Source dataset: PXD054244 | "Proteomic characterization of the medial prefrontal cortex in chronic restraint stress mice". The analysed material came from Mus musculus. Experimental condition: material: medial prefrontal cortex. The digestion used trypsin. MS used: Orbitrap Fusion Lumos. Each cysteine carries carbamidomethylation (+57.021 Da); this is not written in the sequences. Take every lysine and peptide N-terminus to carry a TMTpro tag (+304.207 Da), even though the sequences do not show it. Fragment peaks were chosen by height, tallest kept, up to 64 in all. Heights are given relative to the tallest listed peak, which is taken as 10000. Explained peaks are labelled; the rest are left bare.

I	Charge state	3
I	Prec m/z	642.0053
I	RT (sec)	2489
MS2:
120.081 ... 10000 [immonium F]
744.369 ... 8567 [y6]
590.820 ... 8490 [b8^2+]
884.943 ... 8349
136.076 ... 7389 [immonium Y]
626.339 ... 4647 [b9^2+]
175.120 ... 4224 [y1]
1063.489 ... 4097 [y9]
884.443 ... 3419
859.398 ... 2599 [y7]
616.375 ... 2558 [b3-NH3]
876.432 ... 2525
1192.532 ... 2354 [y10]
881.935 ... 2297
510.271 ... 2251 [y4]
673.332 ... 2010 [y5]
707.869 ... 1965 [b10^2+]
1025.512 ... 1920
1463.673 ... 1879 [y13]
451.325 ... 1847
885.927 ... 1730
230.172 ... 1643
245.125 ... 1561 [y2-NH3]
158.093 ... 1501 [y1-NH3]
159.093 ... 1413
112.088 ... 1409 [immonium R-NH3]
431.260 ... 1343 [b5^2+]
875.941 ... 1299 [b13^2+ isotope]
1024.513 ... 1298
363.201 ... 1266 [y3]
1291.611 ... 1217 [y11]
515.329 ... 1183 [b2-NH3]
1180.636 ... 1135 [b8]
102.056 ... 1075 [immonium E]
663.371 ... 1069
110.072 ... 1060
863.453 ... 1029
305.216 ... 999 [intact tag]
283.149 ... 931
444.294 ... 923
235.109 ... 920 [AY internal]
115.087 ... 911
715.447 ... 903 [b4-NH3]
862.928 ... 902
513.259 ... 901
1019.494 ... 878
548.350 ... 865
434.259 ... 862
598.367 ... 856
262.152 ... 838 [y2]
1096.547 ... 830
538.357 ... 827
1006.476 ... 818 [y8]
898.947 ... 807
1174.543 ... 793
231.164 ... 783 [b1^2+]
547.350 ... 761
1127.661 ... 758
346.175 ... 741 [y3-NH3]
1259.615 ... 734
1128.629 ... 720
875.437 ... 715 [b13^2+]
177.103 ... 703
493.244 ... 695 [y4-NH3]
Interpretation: RATVEGFDAYFTSR
Posterior probability: 0.99
Modifications: only the fixed ones; Molecular formula: C80[13C]7H131N21[15N]2O26; Precursor mass error: +6.7 ppm; Bonds covered: 12 of 13; From protein: Metabotropic glutamate receptor 7 (Grm7, Q68ED2); Organism: Mus musculus; Residues whose order the peaks leave open: A2-T3